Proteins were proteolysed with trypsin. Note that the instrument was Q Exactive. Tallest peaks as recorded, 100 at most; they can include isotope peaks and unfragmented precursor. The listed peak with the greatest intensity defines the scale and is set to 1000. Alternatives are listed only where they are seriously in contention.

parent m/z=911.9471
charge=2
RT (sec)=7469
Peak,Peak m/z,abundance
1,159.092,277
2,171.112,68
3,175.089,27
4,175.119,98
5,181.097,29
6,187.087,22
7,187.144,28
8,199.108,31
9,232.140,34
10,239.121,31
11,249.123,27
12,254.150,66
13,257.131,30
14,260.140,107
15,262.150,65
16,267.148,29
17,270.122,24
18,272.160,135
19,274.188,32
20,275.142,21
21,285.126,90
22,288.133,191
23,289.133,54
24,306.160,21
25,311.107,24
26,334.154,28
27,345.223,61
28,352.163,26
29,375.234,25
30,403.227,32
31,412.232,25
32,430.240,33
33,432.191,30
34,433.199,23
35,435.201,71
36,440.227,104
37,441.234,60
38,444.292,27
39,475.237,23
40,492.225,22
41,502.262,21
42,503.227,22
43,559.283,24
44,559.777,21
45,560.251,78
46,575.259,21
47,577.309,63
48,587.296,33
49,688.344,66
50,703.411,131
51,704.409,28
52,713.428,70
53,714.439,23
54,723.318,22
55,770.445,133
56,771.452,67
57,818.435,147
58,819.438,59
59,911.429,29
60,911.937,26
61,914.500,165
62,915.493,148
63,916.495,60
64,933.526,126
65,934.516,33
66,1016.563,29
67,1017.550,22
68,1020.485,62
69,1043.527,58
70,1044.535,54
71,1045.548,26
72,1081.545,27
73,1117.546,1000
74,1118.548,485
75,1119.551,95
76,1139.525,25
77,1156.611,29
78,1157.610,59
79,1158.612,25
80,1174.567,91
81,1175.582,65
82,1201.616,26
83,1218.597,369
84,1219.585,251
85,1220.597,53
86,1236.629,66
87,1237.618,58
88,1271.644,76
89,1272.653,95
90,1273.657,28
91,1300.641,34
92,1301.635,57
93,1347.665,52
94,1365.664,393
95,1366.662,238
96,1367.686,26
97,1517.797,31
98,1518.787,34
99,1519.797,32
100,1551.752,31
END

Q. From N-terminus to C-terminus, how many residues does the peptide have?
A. It has 16 residues.

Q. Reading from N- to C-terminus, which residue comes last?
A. Arginine, symbol R.

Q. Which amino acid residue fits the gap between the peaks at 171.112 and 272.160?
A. Observed 101.048, residue mass 101.048, matched to threonine (T).

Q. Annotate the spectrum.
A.
y(10)+ 1117.546
y(10)+ 13C 1118.548
y(12)+ 1365.664
y(11)+ 1218.597
immonium W 159.092
y(12)+ 13C 1366.662
TW internal 288.133
y(7)+ 818.435
b(3)+ 272.160
y(6)+ 703.411
TW-CO internal 260.140
b(4)-H2O+ 440.227
y(1)+ 175.119
y(10)+ 13C2 1119.551
TWF internal 435.201
b(2)+ 171.112
b(3)-H2O+ 254.150
b(6)-H2O+ 688.344
y(2)+ 262.150
y(9)+ 1020.485
b(4)-H2O+ 13C 441.234
y(7)+ 13C 819.438
TW internal 13C 289.133
b(5)-H2O+ 587.296
y(13)+ 1551.752
TP internal 199.108
TP-H2O internal 181.097
y(6)+ 13C 704.409
WF internal 334.154
FT internal 249.123
y(3)+ 375.234
TW-H2O internal 270.122
WF-CO internal 306.160

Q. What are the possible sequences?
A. GLTWFTPSDDQSLISR
Match confidence: 0.99

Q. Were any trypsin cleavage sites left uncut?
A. The peptide contains none.

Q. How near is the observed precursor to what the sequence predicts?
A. Expected m/z 911.9521; deviation -5.5 ppm.

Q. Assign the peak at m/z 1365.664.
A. The peak at m/z 1365.664 is y(12)+: the last 12 residues (FTPSDDQSLISR), charge 1+.